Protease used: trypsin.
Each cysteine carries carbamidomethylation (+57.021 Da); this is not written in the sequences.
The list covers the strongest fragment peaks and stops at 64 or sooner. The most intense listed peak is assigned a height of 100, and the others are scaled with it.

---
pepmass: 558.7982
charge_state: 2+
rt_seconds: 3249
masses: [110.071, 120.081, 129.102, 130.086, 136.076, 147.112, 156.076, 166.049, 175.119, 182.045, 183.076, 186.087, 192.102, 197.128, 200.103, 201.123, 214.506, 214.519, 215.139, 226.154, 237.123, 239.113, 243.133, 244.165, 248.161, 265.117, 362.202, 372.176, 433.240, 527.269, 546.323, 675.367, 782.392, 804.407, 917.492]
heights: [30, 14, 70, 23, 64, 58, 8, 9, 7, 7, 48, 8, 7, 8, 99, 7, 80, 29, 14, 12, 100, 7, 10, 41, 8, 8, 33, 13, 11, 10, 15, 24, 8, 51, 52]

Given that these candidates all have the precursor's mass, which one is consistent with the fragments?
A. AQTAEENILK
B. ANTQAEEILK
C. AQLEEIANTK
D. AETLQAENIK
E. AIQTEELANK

C. Tally of matched b and y ions: 3 for A, 2 for B, 9 for C, 1 for D and 2 for E.

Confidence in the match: confident, 99%
Annotation: y1-H2O at 129.10; y1-NH3 at 130.09; y1 at 147.11; b2-NH3 at 183.08; internal-AN at 186.09; b2 at 200.10; internal-LE-CO at 215.14; internal-LE at 243.13; y2 at 248.16; y3 at 362.20; internal-LEE at 372.18; y4 at 433.24; y5 at 546.32; y6 at 675.37; y7 at 804.41; y8 at 917.49